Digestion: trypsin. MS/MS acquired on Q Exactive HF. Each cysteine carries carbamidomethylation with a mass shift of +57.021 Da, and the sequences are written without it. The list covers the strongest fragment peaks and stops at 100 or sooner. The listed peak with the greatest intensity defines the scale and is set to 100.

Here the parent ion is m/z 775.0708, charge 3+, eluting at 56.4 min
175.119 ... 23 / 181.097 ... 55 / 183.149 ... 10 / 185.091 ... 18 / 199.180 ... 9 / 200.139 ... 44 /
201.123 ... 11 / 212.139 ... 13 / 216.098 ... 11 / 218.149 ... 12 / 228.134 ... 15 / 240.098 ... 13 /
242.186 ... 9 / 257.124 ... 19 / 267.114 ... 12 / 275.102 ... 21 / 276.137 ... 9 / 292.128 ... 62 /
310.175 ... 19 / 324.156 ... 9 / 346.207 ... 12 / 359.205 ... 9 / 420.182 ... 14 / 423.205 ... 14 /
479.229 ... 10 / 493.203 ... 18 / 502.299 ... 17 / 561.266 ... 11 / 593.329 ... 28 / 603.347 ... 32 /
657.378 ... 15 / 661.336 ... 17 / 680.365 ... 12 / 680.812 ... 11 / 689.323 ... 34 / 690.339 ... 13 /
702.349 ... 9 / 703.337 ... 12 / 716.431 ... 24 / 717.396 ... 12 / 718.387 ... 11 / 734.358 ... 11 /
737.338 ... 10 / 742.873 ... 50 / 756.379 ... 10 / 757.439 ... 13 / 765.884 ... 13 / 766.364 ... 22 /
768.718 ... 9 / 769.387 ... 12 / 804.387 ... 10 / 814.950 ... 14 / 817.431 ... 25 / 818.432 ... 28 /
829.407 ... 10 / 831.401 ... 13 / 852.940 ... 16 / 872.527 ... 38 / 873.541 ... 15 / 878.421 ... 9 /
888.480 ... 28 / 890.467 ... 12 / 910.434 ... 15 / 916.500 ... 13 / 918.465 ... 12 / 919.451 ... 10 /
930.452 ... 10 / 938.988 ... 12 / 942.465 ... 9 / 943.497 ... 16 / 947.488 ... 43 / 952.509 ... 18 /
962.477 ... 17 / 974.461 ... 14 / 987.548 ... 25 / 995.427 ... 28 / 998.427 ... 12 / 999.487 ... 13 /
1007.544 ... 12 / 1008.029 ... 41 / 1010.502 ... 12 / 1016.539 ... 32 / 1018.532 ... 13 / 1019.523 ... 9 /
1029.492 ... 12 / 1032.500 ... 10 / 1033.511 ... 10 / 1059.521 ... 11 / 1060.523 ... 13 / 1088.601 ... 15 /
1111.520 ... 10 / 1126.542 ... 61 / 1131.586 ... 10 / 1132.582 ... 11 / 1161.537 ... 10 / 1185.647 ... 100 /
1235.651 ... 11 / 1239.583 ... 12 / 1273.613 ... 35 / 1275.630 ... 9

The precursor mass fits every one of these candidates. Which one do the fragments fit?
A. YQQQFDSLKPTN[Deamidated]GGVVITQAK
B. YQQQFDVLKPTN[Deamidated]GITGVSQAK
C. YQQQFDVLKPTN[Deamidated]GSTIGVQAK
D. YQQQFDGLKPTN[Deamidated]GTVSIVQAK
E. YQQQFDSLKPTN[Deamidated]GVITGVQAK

Answer: E

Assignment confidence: 99%
Peaks accounted for:
y2-H2O+ 200.139
y2-NH3+ 201.123
y2+ 218.149
b2-NH3+ 275.102
b2+ 292.128
y3+ 346.207
b3+ 420.182
y5+ 502.299
b9-NH3++ 561.266
y12++ 593.329
y6+ 603.347
y13++ 657.378
y7+ 716.431
y15++ 757.439
prec-NH3+++ 769.387
b14++ 804.387
y16++ 814.950
y9+ 872.527
y17++ 888.480
y18-H2O++ 943.497
y18++ 952.509
y10+ 987.548
y19-H2O++ 1007.544
y19-NH3++ 1008.029
y19++ 1016.539
y11+ 1088.601
y12+ 1185.647